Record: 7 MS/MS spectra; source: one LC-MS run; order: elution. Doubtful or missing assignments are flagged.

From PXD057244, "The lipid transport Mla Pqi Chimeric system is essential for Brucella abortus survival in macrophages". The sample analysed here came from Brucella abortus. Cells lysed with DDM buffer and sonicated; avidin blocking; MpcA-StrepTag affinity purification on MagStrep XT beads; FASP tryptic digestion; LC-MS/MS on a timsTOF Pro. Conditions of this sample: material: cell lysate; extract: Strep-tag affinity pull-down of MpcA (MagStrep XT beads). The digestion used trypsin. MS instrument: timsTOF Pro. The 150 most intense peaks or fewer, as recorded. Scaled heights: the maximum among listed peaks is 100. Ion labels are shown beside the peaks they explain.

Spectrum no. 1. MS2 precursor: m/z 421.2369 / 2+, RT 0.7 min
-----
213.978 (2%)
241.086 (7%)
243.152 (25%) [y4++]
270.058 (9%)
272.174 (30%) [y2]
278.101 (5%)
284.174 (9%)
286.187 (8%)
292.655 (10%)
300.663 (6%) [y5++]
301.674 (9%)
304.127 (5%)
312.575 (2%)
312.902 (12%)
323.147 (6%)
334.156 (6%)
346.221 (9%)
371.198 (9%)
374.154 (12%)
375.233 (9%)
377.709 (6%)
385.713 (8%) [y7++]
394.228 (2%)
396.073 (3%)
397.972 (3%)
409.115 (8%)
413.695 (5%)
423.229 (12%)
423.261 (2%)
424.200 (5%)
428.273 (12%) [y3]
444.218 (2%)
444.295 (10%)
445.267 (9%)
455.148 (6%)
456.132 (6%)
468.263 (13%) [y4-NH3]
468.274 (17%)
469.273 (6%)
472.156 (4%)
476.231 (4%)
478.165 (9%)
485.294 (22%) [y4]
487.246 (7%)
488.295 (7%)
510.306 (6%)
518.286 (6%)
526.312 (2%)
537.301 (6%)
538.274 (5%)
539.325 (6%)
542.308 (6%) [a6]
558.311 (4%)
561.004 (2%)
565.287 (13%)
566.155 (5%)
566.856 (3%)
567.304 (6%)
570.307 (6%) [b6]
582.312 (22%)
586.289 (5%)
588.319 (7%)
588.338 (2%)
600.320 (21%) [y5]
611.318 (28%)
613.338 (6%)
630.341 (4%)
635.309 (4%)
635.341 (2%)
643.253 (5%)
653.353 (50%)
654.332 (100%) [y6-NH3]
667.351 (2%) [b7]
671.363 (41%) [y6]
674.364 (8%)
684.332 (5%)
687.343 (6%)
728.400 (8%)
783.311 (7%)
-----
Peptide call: AVAN(+0.98)GRPR, high
Monoisotopic mass: 840.4566 Da | Share of listed intensity explained: 37%

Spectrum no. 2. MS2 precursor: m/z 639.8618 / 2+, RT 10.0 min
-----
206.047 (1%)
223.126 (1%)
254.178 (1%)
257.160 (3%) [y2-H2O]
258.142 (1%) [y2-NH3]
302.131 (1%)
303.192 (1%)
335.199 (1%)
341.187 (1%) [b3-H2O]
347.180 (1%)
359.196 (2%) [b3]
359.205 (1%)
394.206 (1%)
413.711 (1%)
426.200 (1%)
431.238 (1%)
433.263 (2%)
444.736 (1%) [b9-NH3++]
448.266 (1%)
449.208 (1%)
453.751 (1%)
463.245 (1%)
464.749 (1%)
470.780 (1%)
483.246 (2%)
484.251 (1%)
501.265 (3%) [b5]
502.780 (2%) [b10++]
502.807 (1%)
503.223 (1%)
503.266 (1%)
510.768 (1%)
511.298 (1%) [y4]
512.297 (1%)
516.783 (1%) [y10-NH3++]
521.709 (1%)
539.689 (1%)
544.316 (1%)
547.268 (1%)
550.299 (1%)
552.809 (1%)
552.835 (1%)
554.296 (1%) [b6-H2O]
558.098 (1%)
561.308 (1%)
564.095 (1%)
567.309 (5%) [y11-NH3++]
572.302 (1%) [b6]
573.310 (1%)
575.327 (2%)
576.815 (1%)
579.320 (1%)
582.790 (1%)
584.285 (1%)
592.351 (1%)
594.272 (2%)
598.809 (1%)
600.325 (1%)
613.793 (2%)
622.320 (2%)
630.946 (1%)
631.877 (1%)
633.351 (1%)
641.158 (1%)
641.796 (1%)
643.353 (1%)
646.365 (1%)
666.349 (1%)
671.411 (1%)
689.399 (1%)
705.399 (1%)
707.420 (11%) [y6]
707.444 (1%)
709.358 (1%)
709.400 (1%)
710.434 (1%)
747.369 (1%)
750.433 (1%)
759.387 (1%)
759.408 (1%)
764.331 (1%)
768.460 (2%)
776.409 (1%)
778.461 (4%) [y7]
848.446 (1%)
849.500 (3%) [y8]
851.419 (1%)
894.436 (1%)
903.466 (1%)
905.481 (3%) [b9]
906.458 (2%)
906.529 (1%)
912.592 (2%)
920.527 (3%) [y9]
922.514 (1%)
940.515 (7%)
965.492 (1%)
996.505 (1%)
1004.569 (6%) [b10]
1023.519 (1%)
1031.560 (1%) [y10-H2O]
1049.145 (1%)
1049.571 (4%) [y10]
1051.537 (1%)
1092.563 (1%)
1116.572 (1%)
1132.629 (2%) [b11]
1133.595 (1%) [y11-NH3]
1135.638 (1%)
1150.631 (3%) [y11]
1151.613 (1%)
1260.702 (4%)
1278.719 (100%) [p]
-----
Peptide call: KTEAAAPVHVQK, high
Monoisotopic mass: 1277.7092 Da | Share of listed intensity explained: 63%

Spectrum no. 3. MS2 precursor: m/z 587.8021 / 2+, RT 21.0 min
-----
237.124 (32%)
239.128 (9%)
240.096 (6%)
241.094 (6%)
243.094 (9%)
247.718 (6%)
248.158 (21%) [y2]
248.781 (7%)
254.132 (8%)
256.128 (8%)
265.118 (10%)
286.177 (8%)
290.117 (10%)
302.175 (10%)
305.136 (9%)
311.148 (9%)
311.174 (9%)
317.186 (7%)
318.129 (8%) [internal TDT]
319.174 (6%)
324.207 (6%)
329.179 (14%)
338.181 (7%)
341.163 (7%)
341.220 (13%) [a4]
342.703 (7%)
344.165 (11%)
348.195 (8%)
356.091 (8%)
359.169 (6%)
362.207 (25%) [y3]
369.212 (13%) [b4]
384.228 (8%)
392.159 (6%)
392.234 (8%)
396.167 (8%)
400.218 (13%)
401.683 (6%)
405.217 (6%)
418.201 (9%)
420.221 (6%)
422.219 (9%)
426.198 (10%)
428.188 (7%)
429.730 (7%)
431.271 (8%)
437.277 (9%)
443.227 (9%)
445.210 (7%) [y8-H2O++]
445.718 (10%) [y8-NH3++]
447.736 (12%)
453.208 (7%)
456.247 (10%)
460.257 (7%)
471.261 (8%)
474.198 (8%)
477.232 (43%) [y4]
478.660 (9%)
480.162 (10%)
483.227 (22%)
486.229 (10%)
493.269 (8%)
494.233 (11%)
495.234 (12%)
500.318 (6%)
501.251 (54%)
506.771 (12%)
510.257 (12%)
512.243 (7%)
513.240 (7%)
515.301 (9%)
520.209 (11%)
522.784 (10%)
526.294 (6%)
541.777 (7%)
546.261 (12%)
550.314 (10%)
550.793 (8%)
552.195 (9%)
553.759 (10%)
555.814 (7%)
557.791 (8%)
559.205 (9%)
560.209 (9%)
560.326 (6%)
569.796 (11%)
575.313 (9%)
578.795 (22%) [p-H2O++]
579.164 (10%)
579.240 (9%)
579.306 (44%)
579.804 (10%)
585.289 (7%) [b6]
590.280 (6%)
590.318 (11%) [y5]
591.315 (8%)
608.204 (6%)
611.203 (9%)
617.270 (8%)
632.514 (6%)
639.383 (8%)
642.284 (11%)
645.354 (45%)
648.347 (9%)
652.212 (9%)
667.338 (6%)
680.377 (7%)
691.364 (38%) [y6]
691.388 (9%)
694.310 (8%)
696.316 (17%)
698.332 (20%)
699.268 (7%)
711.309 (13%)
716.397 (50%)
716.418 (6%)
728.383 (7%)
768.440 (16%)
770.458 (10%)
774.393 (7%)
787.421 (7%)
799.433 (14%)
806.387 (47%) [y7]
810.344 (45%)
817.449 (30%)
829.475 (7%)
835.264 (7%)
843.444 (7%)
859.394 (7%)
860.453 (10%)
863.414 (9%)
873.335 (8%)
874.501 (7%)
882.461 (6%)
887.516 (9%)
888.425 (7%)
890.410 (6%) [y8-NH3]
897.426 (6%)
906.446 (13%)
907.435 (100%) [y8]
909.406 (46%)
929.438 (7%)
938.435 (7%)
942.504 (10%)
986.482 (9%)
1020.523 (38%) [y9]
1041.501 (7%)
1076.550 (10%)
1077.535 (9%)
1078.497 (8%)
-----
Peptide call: GPLTDTIN(+0.98)NTK, fairly high; else GPLTDTINN(+0.98)TK, very low
These differ only in where the modification sits.
Monoisotopic mass: 1173.5877 Da | Share of listed intensity explained: 22%

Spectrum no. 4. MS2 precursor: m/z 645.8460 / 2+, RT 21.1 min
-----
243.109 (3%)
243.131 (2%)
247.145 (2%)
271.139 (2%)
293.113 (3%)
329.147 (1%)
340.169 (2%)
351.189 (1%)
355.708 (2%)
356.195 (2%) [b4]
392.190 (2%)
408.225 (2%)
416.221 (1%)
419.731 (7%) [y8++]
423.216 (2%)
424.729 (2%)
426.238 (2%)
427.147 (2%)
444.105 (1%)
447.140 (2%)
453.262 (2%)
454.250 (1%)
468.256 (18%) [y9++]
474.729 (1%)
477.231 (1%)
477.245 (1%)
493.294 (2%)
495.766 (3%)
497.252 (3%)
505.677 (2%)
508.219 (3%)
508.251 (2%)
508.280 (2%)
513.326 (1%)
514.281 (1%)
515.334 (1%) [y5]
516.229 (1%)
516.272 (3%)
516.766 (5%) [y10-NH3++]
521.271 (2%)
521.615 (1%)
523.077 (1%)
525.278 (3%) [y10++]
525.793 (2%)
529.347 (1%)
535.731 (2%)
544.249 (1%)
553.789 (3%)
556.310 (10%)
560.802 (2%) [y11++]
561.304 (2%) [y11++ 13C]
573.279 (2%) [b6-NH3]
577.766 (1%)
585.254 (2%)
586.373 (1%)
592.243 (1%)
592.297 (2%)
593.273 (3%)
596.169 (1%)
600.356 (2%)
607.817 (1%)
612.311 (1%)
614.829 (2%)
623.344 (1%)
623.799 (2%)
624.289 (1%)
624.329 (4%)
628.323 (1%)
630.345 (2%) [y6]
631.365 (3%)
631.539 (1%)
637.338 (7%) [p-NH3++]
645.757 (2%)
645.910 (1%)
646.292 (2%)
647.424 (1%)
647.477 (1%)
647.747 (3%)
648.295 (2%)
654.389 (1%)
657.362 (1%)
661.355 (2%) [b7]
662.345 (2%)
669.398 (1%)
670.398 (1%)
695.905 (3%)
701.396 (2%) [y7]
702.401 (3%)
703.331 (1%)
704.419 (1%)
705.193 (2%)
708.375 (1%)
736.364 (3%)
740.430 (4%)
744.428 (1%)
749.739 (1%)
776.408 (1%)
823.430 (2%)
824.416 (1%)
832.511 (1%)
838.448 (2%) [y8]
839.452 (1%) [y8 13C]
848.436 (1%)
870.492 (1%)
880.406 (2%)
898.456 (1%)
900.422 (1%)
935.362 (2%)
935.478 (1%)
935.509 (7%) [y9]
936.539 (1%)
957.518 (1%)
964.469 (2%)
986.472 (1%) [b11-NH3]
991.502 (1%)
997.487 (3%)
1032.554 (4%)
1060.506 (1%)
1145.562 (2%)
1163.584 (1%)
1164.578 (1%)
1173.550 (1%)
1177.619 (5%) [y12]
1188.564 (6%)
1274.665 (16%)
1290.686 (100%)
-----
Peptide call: IGANPHAN(+0.98)GGLLR, fairly high
Monoisotopic mass: 1289.6840 Da | Share of listed intensity explained: 19%

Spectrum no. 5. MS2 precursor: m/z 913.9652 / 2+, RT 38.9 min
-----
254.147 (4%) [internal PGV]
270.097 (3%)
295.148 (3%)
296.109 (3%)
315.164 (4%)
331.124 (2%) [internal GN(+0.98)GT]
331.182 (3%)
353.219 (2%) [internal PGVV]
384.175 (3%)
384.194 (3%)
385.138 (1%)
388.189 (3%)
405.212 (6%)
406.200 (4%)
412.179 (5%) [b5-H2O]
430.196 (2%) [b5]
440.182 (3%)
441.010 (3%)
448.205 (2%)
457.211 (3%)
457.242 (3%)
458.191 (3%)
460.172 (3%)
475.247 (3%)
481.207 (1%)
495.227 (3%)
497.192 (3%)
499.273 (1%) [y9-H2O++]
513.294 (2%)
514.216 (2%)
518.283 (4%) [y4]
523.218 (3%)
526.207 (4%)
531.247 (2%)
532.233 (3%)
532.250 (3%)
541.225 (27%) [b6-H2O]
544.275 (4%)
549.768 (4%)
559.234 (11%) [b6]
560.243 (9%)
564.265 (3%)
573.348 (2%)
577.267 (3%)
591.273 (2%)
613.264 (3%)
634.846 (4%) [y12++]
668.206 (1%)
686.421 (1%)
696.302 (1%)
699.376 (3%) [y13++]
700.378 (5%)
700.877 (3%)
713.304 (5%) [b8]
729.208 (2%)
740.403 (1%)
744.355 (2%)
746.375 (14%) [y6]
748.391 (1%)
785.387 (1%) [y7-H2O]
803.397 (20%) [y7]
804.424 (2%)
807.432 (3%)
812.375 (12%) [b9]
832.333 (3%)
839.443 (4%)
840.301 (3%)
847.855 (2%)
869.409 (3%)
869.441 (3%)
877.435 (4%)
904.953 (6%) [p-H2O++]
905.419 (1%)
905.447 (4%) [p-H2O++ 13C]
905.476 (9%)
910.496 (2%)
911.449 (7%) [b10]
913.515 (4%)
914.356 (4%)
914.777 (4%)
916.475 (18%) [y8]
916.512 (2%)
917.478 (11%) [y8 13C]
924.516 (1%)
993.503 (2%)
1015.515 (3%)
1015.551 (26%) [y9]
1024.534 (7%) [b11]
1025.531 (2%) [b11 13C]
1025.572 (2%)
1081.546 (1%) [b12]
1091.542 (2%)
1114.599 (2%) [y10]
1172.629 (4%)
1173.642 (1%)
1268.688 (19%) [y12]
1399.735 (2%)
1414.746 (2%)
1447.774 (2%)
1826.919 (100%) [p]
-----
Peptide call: VGN(+0.98)GTEPGVVIGPMIEEK, fairly high
Monoisotopic mass: 1825.9132 Da | Share of listed intensity explained: 60%

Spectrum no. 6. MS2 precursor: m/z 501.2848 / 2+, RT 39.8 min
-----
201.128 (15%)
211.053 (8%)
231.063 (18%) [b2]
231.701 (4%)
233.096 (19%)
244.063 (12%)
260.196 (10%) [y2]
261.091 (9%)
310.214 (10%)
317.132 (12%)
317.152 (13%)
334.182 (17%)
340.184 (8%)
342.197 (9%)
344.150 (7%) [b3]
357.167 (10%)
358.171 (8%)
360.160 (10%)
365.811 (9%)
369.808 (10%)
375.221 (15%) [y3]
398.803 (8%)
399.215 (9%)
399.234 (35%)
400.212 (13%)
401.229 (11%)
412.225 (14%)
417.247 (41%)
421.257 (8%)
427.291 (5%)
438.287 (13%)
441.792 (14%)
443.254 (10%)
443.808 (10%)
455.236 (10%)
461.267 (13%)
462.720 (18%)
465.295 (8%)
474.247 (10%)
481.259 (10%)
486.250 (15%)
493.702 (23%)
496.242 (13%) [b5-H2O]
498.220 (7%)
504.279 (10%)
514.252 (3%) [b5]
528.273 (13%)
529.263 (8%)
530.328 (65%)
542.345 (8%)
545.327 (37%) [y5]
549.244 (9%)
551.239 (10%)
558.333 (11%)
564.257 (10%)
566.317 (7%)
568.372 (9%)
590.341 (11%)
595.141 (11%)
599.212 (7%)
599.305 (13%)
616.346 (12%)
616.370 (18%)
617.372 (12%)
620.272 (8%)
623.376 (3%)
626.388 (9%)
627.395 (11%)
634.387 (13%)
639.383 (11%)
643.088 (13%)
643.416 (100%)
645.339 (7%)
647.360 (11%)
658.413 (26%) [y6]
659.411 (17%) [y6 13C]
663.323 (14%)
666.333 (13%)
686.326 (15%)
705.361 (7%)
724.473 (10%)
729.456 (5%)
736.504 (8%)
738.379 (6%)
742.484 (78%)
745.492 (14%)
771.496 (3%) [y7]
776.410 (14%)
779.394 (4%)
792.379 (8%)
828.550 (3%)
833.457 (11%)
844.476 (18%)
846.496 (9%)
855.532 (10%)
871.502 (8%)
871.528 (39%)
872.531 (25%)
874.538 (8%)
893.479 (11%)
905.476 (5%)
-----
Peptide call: DDLLGIN(+0.98)LK, low

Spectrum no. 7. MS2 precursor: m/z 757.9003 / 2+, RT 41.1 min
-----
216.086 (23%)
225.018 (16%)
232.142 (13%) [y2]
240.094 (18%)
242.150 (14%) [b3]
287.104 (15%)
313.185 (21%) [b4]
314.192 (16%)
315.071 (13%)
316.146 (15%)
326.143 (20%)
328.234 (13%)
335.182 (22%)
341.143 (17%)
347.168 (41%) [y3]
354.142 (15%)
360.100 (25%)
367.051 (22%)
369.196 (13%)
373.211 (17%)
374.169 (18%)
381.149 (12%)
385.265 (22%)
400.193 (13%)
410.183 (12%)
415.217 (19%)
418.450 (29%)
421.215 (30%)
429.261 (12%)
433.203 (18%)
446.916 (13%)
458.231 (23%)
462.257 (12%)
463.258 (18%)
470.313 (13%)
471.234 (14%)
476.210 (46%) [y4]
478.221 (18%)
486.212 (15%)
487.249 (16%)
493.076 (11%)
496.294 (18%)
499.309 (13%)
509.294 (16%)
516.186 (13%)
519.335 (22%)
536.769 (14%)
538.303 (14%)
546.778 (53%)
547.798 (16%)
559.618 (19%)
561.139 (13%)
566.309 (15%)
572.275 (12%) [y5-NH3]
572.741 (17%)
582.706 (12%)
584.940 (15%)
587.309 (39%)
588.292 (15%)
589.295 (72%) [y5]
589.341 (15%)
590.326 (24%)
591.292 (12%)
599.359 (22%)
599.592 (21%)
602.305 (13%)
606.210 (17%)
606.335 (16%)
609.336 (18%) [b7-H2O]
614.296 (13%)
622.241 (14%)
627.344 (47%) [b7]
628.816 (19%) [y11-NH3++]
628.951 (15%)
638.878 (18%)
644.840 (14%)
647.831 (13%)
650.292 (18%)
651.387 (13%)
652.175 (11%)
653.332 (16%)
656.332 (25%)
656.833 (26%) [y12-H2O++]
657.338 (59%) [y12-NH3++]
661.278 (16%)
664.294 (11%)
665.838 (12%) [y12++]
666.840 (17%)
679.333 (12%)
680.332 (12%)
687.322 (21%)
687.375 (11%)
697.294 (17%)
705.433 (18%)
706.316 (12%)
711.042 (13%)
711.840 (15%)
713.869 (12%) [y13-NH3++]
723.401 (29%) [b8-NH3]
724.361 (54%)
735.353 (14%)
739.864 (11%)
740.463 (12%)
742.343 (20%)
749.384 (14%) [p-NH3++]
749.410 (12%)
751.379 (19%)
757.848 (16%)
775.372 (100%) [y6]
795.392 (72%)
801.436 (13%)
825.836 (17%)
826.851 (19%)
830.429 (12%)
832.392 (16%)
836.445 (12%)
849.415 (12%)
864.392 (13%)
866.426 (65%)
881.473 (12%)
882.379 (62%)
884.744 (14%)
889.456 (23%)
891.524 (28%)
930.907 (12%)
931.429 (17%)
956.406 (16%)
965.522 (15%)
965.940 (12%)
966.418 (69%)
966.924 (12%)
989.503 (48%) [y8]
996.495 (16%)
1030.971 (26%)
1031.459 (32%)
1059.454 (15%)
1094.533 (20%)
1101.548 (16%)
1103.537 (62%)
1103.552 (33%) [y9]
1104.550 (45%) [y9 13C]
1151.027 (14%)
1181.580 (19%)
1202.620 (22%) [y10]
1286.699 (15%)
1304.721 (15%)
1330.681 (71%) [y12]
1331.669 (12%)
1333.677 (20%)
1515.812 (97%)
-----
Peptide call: AIGAVNTLWLEN(+0.98)GR, fairly high
Monoisotopic mass: 1513.7889 Da | Share of listed intensity explained: 24%